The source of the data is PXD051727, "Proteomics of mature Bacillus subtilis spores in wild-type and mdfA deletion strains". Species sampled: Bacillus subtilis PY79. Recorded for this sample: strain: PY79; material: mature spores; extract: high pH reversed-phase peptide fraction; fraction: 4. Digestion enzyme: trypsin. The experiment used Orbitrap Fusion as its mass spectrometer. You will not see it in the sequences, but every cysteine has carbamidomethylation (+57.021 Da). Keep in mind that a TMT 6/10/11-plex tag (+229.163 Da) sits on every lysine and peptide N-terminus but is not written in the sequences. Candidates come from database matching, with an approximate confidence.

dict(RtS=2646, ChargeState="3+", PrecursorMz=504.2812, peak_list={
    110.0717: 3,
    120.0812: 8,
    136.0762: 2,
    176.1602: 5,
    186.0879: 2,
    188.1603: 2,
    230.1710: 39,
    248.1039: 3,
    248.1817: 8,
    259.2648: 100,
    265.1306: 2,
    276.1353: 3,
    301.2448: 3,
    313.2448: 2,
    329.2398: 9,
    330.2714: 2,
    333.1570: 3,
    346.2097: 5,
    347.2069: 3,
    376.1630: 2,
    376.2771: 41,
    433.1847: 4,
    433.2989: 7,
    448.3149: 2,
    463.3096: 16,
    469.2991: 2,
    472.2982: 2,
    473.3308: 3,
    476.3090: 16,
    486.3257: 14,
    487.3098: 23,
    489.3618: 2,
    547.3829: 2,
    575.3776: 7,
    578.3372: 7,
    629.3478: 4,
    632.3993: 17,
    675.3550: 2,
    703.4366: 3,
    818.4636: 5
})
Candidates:
- GEGVGM[+15.9949]VM[+15.9949]LK (90%)
Modified residues: oxidation on M6 and oxidation on M8; Elemental formula: C59[13C]8H117N13[15N]2O19S2; Share of listed intensity explained: 22%; Species: Bacillus subtilis; Precursor neutral mass: 1509.822 Da; Residues whose order the peaks leave open: G1-G5, M6-M8
Peak labels: 230.1710 = intact tag | 376.2771 = y1 | 489.3618 = y2 | 629.3478 = b5